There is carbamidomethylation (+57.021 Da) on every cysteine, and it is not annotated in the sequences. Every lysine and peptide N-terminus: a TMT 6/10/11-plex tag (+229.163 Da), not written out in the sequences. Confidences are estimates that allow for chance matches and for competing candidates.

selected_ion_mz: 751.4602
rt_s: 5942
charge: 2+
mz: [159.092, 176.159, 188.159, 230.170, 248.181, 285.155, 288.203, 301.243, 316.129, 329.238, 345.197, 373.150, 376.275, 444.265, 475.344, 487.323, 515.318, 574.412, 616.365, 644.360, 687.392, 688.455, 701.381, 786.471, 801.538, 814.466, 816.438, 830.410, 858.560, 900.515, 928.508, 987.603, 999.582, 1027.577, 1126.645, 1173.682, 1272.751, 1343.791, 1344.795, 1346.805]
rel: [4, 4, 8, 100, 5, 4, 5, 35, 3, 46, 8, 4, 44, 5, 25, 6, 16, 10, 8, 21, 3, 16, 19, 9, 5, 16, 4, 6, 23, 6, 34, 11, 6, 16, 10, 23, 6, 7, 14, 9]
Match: VWEGLNVVK
Assignment confidence: 99%
Mods: only the fixed ones | Theoretical neutral mass: 1500.9070 Da | Explained intensity: 86% | Bond coverage: 8 of 8 | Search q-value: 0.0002 | Cleavage: one end was not made by the enzyme
Annotation:
- y1, 376.28
- y2, 475.34
- y3, 574.41
- y4, 688.46
- y5, 801.54
- y6, 858.56
- y7, 987.60
- y8, 1173.68
- b1, 329.24
- b2, 515.32
- b3, 644.36
- b4, 701.38
- b5, 814.47
- b6, 928.51
- b7, 1027.58
- b8, 1126.65
- a1, 301.24
- a2, 487.32
- a3, 616.37
- a5, 786.47
- a6, 900.52
- a7, 999.58
- int. GLN, 285.16
- int. WE, 316.13
- int. WEG, 373.15
- Imm-W, 159.09
- cleaved tag, 230.17

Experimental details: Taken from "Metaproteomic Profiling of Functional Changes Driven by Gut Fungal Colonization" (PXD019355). Sample: Mus musculus. Conditions of this sample: material: jejunal tissue. Enzyme used for proteolysis: trypsin. Spectra were recorded on Orbitrap Fusion Lumos using HCD fragmentation.